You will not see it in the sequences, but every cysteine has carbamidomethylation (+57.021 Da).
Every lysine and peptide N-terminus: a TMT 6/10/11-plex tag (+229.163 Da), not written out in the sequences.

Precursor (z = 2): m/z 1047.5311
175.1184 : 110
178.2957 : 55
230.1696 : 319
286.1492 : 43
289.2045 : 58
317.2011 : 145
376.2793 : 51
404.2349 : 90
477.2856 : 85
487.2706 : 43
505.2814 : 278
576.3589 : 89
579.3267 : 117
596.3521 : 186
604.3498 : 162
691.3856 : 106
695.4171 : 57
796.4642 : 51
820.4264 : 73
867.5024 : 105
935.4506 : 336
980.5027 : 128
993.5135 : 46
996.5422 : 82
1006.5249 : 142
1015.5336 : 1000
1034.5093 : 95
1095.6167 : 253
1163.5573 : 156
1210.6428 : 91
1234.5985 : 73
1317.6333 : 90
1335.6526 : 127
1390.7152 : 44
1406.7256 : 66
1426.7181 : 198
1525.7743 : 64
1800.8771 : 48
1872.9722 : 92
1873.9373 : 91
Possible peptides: {"SSTVSEDVEATVPM[Oxidation]LQR": "high, 99%"}
PTMs: oxidation on M14
Theoretical neutral mass: 2093.0513 Da
Error: -1.8 ppm
Backbone bonds with an ion: 12 of 16
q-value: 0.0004
Matched peaks: 175.1184 -> y1 | 317.2011 -> b1 | 404.2349 -> b2 | 505.2814 -> b3 | 604.3498 -> b4 | 691.3856 -> b5 | 820.4264 -> b6 | 935.4506 -> b7 | 1034.5093 -> b8 | 1163.5573 -> b9 | 1234.5985 -> b10 | 1335.6526 -> b11 | 286.1492 -> y2-NH3 | 596.3521 -> y5-CH4SO | 695.4171 -> y6-CH4SO | 796.4642 -> y7-CH4SO | 867.5024 -> y8-CH4SO | 996.5422 -> y9-CH4SO | 1095.6167 -> y10-CH4SO | 1210.6428 -> y11-CH4SO | 1426.7181 -> y13-CH4SO | 1525.7743 -> y14-CH4SO | 487.2706 -> b3-H2O | 1317.6333 -> b11-H2O | 289.2045 -> a1 | 477.2856 -> a3 | 576.3589 -> a4 | 1006.5249 -> a8 | 1015.5336 -> precursor-CH4SO++ | 230.1696 -> tag ion

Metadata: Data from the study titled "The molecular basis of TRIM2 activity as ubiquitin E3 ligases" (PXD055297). Species listed for the study: Homo sapiens and Mus musculus. The sample: method: TMT isobaric labelling, high pH reversed-phase fractionation, nanoLC-MS/MS DDA; fraction: fraction 7. The proteins had been digested by trypsin. Fragmented using HCD.